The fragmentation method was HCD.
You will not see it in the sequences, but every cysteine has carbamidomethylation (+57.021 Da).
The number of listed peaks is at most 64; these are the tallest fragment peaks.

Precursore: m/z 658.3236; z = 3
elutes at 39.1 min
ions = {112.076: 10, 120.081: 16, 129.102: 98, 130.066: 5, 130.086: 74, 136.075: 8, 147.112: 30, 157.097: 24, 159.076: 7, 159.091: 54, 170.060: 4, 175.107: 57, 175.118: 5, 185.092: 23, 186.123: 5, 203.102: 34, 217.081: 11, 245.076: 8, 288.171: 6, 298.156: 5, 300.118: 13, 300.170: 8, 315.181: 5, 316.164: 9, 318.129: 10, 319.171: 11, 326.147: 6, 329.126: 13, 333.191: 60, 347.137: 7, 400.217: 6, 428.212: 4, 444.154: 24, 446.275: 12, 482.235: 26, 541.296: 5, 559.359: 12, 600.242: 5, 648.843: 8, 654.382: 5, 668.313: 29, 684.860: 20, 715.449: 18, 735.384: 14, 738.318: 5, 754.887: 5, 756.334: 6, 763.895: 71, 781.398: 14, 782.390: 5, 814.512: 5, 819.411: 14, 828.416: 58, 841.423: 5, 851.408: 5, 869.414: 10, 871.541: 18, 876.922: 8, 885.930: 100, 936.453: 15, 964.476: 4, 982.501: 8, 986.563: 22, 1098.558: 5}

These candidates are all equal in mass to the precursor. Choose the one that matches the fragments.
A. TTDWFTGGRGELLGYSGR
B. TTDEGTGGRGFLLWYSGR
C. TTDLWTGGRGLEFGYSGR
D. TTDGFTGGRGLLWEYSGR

TTDEGTGGRGFLLWYSGR, candidate B.

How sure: high
Labelled peaks: 885.930 y16++, 763.895 y14++, 828.416 y15++, 175.107 a2+, 159.091 imm. W, 203.102 b2+, 668.313 y5+, 482.235 y4+, 185.092 b2-H2O+, 684.860 y12++, 120.081 imm. F, 936.453 y17++, 781.398 y6+, 819.411 y15-H2O++, 735.384 y13++, 300.118 b3-H2O+, 319.171 y3+, 217.081 internal TD, 318.129 b3+, 136.075 imm. Y, 876.922 y16-H2O++, 245.076 internal DE, 300.170 internal LW, 159.076 internal GT, 326.147 y5-NH3++, 754.887 y14-H2O++, 175.118 y1+